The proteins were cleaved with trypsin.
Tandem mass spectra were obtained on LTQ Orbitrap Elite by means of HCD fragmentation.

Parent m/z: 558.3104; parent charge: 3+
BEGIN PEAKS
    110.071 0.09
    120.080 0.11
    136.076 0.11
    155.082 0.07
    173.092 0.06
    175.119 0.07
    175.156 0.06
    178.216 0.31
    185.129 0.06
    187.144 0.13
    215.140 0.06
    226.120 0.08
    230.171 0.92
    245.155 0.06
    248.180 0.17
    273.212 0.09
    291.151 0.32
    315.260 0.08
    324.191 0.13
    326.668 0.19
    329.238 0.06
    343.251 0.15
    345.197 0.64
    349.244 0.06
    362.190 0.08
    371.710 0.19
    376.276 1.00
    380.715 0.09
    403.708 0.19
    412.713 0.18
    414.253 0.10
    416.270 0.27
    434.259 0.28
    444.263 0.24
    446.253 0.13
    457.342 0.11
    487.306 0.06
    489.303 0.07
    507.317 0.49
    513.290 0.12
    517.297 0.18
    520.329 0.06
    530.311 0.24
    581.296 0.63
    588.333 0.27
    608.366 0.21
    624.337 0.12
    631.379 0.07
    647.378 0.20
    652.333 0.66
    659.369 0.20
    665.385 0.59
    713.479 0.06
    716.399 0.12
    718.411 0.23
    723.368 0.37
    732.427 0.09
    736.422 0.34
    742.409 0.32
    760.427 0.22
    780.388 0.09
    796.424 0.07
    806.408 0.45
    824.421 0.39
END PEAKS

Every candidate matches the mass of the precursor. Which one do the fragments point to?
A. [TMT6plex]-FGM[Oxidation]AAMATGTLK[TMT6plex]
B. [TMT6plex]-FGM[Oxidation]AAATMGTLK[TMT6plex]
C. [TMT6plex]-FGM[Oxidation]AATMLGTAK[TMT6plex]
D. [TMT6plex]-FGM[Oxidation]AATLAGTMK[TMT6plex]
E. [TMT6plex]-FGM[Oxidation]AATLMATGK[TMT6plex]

Result: D, [TMT6plex]-FGM[Oxidation]AATLAGTMK[TMT6plex]. In terms of matched b and y ions, the counts are 5 for A, 5 for B, 6 for C, 10 for D and 7 for E.

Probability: 0.99
Explained peaks:
y1 376.276
y2 507.317
y3 608.366
y4 665.385
y5 736.422
b2 434.259
b3 581.296
b4 652.333
b5 723.368
b6 824.421
y2-H2O 489.303
y4-H2O 647.378
y4-H2O^2+ 324.191
y5-H2O 718.411
b3-CH4SO 517.297
b4-CH4SO 588.333
b5-CH4SO 659.369
b6-H2O 806.408
a1 349.244
a4 624.337
a6 796.424
internal AT-H2O 155.082
internal AT 173.092
internal LA 185.129
internal TL-CO 187.144
internal TL 215.140
F immonium 120.080
intact tag 230.171